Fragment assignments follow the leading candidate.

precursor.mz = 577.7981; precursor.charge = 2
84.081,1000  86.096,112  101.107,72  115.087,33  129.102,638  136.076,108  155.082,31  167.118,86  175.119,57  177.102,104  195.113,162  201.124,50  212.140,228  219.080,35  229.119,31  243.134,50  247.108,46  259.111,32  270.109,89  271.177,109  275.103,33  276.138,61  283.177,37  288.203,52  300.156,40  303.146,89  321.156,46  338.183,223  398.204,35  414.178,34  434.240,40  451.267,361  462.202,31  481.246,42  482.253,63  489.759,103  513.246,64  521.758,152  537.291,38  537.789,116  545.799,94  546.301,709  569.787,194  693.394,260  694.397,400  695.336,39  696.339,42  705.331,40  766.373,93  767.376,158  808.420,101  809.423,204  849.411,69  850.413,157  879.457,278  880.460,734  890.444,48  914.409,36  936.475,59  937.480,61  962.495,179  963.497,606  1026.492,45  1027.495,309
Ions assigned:
- 288.20: y2 +RL
- 451.27: y3 +Y
- 693.39: y5 +IE
- 808.42: y6 +D
- 879.46: y7 +A
- 1026.49: y8 +M[Oxidation]
- 276.14: b2 +KM[Oxidation]
- 462.20: b4 +AD
- 271.18: y2-17
- 434.24: y3-17
- 962.50: y8-64
- 212.14: b2-64
- 259.11: b2-17
- 283.18: b3-64
- 398.20: b4-64
- 101.11: a1
- 545.80: precursor-64^2+
- 84.08: immonium K-17
- 86.10: immonium L/I
- 136.08: immonium Y
Putative peptide: KM[Oxidation]ADIEYRL
Estimated probability: 99%
Modified residues: oxidation on M2; Theoretical neutral mass: 1153.5801 Da; Matched intensity: 34%; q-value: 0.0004; Protein's organism: Homo sapiens

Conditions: Species of origin: Homo sapiens. Enzyme field: none; sample not digested. The measurements used Orbitrap Fusion as the mass spectrometer and HCD for fragmentation.